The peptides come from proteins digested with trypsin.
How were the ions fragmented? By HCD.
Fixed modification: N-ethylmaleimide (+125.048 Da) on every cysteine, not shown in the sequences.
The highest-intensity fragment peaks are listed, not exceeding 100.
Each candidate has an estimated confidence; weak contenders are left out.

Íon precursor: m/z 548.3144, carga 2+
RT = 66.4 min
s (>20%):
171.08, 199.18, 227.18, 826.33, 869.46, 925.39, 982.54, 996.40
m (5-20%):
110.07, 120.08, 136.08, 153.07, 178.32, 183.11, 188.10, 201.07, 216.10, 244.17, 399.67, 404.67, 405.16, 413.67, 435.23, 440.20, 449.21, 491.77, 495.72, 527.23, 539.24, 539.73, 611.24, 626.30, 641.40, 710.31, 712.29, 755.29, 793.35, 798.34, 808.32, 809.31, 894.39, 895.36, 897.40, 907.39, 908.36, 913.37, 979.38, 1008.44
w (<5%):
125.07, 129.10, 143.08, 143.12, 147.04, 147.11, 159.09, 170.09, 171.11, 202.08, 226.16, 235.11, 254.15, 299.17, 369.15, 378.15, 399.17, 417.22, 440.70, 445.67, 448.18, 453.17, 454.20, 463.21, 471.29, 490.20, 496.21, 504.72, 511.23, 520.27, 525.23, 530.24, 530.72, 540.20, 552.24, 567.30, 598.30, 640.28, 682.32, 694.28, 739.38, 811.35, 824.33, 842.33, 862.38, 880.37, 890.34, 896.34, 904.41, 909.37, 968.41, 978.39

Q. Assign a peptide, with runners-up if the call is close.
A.
1. ILCGIQVPK, near certain, 99%

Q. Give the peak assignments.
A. 147.11: y1, 244.17: y2, 471.29: y4, 641.40: y6, 869.46: y7, 435.23: y7^2, 982.54: y8, 491.77: y8^2, 227.18: b2, 129.10: y1-H2O, 226.16: y2-H2O, 199.18: a2, 299.17: GIQ internal, 399.17: LCG internal, 527.23: CGIQ internal